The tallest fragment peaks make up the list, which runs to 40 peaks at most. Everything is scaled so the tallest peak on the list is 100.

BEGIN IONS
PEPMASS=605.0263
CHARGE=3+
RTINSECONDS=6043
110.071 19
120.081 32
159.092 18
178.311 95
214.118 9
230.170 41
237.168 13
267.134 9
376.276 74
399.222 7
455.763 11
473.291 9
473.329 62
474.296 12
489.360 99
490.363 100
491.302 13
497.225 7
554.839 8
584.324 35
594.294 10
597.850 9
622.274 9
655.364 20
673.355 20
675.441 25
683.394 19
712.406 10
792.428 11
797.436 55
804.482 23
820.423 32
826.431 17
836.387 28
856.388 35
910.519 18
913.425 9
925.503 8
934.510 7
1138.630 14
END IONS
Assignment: (tmt)-APGEVNLVEWLK(tmt), 99%
Modified residues: a TMT 6/10/11-plex tag on the N-terminus and a TMT 6/10/11-plex tag on K12; Calculated monoisotopic mass: 1812.0551 Da; Precursor mass error: +1.1 ppm; Backbone bonds with an ion: 8 of 11; Protein: non-specific serine/threonine protein kinase (At4g02630, O22764); Position in protein: 370-381; Measured neutral mass: 1812.057 Da
Peak assignments: immonium W 159.092, cleaved tag 230.170, y1 376.276, y2 489.360, b4 584.324, y3 675.441, b5 683.394, b6 797.436, y4 804.482, b7 910.519, b9 1138.630

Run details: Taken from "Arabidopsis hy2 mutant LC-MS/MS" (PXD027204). Origin (species): Arabidopsis thaliana. Conditions of this sample: strain: Col-4; material: seedlings; genotype: wild type; medium: half-strength Murashige and Skoog, 1% sucrose, agar; fraction: 5. The protease here was trypsin. How were the spectra acquired? On Orbitrap Fusion Lumos, using HCD.